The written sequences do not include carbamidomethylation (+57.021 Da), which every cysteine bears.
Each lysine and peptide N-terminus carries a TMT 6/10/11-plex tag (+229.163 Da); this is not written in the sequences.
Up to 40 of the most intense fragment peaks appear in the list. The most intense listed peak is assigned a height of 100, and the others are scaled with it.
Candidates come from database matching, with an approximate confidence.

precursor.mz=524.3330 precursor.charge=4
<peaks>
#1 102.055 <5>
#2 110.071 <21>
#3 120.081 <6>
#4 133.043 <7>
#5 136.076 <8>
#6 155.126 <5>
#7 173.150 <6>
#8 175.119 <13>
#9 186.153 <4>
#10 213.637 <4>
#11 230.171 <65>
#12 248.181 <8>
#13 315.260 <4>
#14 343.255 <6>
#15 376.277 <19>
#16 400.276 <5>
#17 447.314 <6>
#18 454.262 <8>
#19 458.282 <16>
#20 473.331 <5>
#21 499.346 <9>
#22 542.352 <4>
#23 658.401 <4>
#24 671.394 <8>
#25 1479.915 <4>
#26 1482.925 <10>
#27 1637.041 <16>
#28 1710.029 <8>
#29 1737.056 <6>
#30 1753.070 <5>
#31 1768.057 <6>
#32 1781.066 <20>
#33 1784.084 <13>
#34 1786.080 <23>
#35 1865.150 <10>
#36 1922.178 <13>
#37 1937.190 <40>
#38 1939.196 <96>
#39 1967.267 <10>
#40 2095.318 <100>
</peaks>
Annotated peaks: 102.055 -> Imm-E, 120.081 -> Imm-F, 230.171 -> tag ion, 315.260 -> a1, 343.255 -> b1, 376.277 -> y1, 447.314 -> y2, 458.282 -> b2, 1637.041 -> y8
Putative IDs: {"LDFKEKAQAK": "90%"}
Mods: only the fixed ones; Molecular formula: C85[13C]16H168N18[15N]4O24; Theoretical neutral mass: 2093.3020 Da; Cleavages seen: 4 of 9; Observed mass: 2093.303 Da; Order taken from the database: F3-Q8

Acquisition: Organism: Homo sapiens. Cleaved with trypsin. The measurements were made on Q Exactive HF-X. Fragments with a clear isotope pattern were recalculated as singly charged ions.